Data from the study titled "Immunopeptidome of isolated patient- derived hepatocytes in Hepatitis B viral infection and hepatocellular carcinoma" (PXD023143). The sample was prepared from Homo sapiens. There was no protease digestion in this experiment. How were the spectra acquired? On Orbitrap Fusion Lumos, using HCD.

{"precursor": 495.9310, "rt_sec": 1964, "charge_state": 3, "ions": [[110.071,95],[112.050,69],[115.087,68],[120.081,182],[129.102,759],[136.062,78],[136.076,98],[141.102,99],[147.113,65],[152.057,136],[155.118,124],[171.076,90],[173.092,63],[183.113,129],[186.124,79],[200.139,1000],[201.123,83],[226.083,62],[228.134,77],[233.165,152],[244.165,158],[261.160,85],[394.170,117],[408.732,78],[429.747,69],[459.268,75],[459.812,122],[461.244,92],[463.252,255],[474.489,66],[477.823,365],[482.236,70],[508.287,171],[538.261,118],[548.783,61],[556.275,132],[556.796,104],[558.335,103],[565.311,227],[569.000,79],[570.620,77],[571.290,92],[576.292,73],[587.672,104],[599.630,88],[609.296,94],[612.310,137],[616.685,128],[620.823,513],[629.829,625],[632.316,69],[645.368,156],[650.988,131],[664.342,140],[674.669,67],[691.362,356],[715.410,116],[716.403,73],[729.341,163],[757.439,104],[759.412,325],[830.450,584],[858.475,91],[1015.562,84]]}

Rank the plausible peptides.
NIENGKANSVRNAV 99%

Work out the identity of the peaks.
459.27 y4
558.34 y5
645.37 y6
759.41 y7
830.45 y8
1015.56 y10
508.29 y10++
565.31 y11++
629.83 y12++
228.13 b2
556.80 y11-NH3++
620.82 y12-H2O++
200.14 a2

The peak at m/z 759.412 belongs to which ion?
m/z 759.412 = y7; the last 7 residues (NSVRNAV), charge 1+.

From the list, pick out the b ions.
b2.

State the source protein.
Aconitate hydratase, mitochondrial (ACO2, Q99798), residues 623 to 636.

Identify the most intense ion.
You are looking at a2 at m/z 200.139, which corresponds to the first 2 residues (NI), charge 1+, minus CO.